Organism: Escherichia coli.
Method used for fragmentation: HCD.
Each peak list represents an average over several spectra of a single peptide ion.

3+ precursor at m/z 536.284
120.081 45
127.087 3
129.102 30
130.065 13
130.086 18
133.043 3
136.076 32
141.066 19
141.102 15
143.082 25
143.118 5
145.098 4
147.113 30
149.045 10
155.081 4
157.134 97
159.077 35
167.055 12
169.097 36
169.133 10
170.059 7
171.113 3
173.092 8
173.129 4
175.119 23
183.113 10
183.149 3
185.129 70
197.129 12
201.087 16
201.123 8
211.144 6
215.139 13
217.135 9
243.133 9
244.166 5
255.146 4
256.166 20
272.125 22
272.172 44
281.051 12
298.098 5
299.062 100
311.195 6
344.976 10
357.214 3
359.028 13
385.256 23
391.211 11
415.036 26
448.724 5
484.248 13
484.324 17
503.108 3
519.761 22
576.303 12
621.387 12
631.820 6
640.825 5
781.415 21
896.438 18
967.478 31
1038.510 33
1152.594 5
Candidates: {"ALAAELAADC[+57.0215]HVIPR": "99%"}
Calculated mass: 1605.8297 Da; Intensity explained: 52%; Protein match: 2-succinyl-6-hydroxy-2,4-cyclohexadiene-1-carboxylate synthase (menH, P37355); Species: Escherichia coli; Residues the ladder does not order: A1-L2
What each peak is:
157.134,a2
185.129,b2
272.172,y2
1038.510,y9
967.478,y8
143.082,int(AA)
175.119,y1
385.256,y3
519.761,y9(2+)
272.125,int(AAE)
781.415,y6
256.166,b3
896.438,y7
484.324,y4
201.087,int(AE)
484.248,y8(2+)
215.139,int(EL-CO)
576.303,y10(2+)
621.387,y5
391.211,y6(2+)
243.133,int(EL)
173.092,int(AE-CO)
211.144,int(IP)
311.195,y5(2+)
631.820,y11-H2O(2+)
298.098,int(C[+57.0215]H)
448.724,y7(2+)
640.825,y11(2+)
255.146,y2-NH3
133.043,immonium C(cam)
183.149,int(IP-CO)